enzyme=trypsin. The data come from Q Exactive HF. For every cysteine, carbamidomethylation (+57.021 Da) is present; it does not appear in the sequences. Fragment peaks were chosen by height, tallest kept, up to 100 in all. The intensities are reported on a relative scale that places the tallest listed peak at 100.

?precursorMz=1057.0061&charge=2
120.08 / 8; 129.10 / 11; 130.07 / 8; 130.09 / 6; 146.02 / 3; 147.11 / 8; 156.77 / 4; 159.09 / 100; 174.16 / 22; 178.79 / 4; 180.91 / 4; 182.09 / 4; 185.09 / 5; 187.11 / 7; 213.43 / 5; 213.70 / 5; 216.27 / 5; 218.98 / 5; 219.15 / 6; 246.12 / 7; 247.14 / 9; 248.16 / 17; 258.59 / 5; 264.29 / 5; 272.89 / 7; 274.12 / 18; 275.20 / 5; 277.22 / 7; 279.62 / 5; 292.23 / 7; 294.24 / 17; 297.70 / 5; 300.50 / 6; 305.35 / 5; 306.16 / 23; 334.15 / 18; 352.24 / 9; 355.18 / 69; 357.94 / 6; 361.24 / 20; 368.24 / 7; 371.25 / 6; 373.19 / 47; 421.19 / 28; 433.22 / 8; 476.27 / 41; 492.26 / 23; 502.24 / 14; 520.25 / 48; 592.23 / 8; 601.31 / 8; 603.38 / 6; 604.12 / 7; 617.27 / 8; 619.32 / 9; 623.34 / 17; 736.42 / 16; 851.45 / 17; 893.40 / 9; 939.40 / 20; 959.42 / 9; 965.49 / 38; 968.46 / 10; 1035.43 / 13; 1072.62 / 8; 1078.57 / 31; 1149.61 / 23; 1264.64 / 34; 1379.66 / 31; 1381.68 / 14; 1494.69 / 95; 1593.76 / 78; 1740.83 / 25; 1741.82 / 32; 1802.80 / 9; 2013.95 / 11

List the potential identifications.
VSWFVDDDALNDLFDITK (confident, 99%)

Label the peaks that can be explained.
{"imm. F": 120.08, "y(1)-H2O": 129.10, "y(1)-NH3": 130.09, "y(1)": 147.11, "imm. W": 159.09, "b(2)": 187.11, "int. FV-CO": 219.15, "int. SW-CO": 246.12, "int. FV": 247.14, "y(2)": 248.16, "int. SW": 274.12, "int. WF-CO": 306.16, "int. WF": 334.15, "b(3)-H2O": 355.18, "y(3)": 361.24, "b(3)": 373.19, "int. SWF": 421.19, "int. WFV": 433.22, "y(4)": 476.27, "a(4)": 492.26, "b(4)-H2O": 502.24, "b(4)": 520.25, "b(5)-H2O": 601.31, "b(5)": 619.32, "y(5)": 623.34, "y(6)": 736.42, "y(7)": 851.45, "y(8)": 965.49, "b(9)": 1035.43, "y(9)": 1078.57, "y(10)": 1149.61, "y(11)": 1264.64, "y(12)": 1379.66, "y(13)": 1494.69, "y(14)": 1593.76, "y(15)": 1740.83, "y(15) iso1": 1741.82, "y(17)": 2013.95}